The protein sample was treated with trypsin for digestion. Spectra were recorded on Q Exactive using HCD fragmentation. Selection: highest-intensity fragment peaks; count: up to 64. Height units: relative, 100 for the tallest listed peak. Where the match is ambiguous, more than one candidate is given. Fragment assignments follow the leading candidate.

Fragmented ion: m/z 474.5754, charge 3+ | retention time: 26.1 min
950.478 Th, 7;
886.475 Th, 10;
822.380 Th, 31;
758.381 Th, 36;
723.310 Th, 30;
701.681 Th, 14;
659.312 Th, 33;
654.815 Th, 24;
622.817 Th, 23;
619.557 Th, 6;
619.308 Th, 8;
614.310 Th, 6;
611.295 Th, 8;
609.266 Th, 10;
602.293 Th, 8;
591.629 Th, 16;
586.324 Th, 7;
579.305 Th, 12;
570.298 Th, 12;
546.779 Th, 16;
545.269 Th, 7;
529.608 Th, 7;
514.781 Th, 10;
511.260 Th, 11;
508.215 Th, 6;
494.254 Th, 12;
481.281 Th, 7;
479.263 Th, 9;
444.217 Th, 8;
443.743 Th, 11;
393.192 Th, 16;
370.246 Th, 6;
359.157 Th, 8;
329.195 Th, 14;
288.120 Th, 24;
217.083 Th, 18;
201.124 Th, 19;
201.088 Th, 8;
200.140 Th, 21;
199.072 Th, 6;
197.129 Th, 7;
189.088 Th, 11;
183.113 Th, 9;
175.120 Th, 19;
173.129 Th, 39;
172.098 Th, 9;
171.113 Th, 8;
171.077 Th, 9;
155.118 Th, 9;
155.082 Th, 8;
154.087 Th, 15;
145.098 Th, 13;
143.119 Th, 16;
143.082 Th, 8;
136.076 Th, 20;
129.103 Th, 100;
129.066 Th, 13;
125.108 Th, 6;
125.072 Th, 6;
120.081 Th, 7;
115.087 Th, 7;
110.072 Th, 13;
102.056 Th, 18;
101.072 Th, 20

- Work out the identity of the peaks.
  175.120 [y1+]; 393.192 [y3+]; 508.215 [y4+]; 609.266 [y5+]; 723.310 [y6+]; 822.380 [y7+]; 950.478 [y8+]; 511.260 [y9++]; 546.779 [y10++]; 611.295 [y11++]; 654.815 [y12++]; 201.124 [b2+]; 329.195 [y3-CH4SO+]; 545.269 [y5-CH4SO+]; 659.312 [y6-CH4SO+]; 758.381 [y7-CH4SO+]; 886.475 [y8-CH4SO+]; 479.263 [y9-CH4SO++]; 514.781 [y10-CH4SO++]; 602.293 [y11-H2O++]; 622.817 [y12-CH4SO++]; 183.113 [b2-H2O+]; 173.129 [a2+]; 288.120 [SEA internal]; 359.157 [SEAA internal]; 370.246 [AAKV internal]; 102.056 [Imm-E]

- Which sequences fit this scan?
  LSEAAKVNTDAM(ox)R
Probability: 0.99

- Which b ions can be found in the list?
  b2.

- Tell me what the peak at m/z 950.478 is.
  At m/z 950.478 the ion is y8+, which denotes the last 8 residues (KVNTDAMR), charge 1+.

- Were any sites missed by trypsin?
  1 in total, after K6.